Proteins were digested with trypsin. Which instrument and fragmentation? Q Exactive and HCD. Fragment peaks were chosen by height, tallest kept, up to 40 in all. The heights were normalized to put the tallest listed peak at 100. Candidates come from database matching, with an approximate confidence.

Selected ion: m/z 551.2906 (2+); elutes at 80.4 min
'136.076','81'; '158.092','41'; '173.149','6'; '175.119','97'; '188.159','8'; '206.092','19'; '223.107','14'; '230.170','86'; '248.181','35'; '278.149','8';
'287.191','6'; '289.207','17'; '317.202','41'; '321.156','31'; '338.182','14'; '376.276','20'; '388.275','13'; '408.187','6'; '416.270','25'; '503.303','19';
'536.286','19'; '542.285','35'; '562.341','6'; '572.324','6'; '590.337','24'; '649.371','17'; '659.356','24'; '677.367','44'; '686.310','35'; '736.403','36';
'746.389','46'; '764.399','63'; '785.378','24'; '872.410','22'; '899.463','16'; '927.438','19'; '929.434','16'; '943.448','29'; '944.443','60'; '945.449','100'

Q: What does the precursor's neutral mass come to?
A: M = (m/z − 1.00728) × 2 = 1100.567 Da.

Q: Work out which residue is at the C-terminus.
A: R, that is, arginine.

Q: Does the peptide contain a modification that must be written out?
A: Yep: a TMT 6/10/11-plex tag on the N-terminus.

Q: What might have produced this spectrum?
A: (tmt)-SVSSSSYR (very strong)

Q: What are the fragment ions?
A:
imm Y	136.076
y1-NH3	158.092
y1	175.119
intact tag	230.170
a1	289.207
b1	317.202
y2-NH3	321.156
y2	338.182
a2	388.275
y3-NH3	408.187
b2	416.270
b3	503.303
parent-H2O(2+)	542.285
a4	562.341
b4-H2O	572.324
b4	590.337
a5	649.371
b5-H2O	659.356
b5	677.367
y6	686.310
a6	736.403
b6-H2O	746.389
b6	764.399
y7	785.378